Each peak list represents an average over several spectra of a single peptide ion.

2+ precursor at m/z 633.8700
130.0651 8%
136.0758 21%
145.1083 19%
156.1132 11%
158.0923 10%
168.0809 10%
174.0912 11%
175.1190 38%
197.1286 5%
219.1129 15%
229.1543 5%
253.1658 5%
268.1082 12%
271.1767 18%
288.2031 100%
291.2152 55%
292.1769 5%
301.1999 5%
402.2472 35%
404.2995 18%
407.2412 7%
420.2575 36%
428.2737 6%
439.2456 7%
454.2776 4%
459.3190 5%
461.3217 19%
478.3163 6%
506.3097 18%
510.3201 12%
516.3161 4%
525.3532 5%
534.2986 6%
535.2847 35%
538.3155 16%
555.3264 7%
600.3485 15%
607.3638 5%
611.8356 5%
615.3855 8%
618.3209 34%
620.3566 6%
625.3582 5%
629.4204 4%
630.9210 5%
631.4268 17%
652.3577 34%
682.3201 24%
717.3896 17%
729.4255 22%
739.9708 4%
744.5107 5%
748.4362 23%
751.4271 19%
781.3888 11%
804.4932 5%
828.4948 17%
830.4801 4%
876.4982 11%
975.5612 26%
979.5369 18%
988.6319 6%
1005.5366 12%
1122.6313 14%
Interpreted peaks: 145.11 is tag ion | 158.09 is y1-NH3 | 175.12 is y1 | 271.18 is y2-NH3 | 288.20 is y2 | 292.18 is b1 | 439.25 is b2 | 510.32 is a3 | 516.32 is y4 | 538.32 is b3 | 615.39 is y5 | 625.36 is precursor-NH3²⁺ | 652.36 is b4 | 729.43 is y6 | 751.43 is b5 | 828.49 is y7 | 975.56 is y8 | 979.54 is b7
Match: [iTRAQ4plex]-FFVNVIDLR (firm)
PTMs: an iTRAQ 4-plex tag on the N-terminus
Molecular formula: C58[13C]3H95N14[15N]O14
Theoretical neutral mass: 1265.7254 Da
Share of listed intensity explained: 39%
Cleavages seen: 7 of 8

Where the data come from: Sample origin: Plasmodium falciparum. Peptides were fragmented with HCD.